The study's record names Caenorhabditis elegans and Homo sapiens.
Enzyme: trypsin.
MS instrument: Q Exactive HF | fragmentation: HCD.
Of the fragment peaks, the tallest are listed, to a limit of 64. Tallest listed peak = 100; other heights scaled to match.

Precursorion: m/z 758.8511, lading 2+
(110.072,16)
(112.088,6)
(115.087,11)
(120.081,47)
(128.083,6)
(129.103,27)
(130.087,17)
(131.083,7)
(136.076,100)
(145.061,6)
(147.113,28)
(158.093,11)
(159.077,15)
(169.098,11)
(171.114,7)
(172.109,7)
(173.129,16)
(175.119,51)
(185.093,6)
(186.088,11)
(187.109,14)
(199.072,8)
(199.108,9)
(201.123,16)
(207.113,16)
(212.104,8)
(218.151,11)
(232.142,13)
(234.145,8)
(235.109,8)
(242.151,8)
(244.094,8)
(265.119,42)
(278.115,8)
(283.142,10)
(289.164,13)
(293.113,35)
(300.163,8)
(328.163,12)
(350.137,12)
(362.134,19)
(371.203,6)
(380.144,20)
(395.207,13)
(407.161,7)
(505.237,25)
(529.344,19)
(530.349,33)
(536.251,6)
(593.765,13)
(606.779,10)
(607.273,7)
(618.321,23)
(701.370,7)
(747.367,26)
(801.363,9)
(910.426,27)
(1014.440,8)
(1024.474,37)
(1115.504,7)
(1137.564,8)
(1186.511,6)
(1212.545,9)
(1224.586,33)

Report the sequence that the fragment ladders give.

The precursor, m/z 758.8511 with charge state 2+, has neutral mass 1515.688 Da.

Starting from water plus a proton (19.018), the y series reads from the C-terminus:
y1 175.119: +156.101 = R
y2 289.164: +114.045 = N
y4 505.237: +216.073 = possibly D + T, or E + S
y5 618.321: +113.084 = L/I
y6 747.367: +129.046 = E
y7 910.426: +163.059 = Y
y8 1024.474: +114.048 = N
y9 1137.564: +113.090 = L/I
y10 1224.586: +87.022 = S
Subtracting the last y ion from MH+: 292.11 = possibly E + Y

Here is the b series, read from the N-terminus and starting from a proton (1.007):
b2 293.113: +292.106 = possibly E + Y
b3 380.144: +87.031 = S
b5 607.273: +227.129 = possibly A + R, or L/I + N, or Q + V

What the steps support is {292.106}SLNYEL{216.073}NR; they leave the rest open. Mass does not tell L from I, so L stands for either.

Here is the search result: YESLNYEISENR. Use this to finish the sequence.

YE weighs 292.106, for the gap of 292.106.
SE weighs 216.075, for the gap of 216.073.
Its calculated mass is 1515.684 Da, and the precursor gives 1515.688.

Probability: 0.99
Ion assignments: 175.119 is y1 | 289.164 is y2 | 505.237 is y4 | 618.321 is y5 | 747.367 is y6 | 910.426 is y7 | 1024.474 is y8 | 1137.564 is y9 | 1224.586 is y10 | 293.113 is b2 | 380.144 is b3 | 607.273 is b5 | 158.093 is y1-NH3 | 362.134 is b3-H2O | 265.119 is a2 | 173.129 is int. SL-CO | 201.123 is int. SL | 244.094 is int. EN | 278.115 is int. NY | 112.088 is Imm-R-NH3 | 136.076 is Imm-Y